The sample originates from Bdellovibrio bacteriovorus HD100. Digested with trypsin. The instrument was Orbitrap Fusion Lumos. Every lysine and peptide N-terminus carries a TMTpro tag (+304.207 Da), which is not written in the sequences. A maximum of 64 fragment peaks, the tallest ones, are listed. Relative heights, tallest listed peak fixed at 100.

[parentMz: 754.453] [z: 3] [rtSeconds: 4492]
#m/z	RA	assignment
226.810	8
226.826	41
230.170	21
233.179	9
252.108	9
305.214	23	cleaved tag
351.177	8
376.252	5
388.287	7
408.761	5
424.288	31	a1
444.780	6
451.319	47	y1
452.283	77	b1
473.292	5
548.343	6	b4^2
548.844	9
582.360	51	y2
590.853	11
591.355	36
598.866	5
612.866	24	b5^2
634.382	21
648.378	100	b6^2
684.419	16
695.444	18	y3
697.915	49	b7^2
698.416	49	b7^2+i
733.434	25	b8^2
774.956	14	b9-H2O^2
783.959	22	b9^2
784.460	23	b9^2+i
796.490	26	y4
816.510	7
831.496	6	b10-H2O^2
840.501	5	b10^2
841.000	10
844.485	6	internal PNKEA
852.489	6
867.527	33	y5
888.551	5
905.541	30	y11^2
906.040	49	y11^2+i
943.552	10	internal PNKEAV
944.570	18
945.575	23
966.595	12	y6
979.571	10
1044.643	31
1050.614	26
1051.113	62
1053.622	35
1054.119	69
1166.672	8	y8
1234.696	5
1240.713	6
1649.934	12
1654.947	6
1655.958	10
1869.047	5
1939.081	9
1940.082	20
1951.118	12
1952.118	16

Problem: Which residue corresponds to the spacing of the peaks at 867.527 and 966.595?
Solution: They sit 99.068 apart, and that matches valine (V) (residue mass 99.068).

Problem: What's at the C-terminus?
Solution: Lysine, i.e. K.

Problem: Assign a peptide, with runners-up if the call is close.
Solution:
  FPNKEAVATIMK (confident, 99%)

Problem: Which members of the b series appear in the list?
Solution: b1, b4, b5, b6, b7, b8, b9 and b10.

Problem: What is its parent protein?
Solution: Large ribosomal subunit protein bL17 (rplQ, Q6MJ37), residues 71 to 82.

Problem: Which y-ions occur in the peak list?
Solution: y1, y2, y3, y4, y5, y6, y8 and y11.

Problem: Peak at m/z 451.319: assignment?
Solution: The signal at m/z 451.319 corresponds to y1, namely the last residue (K), charge 1+.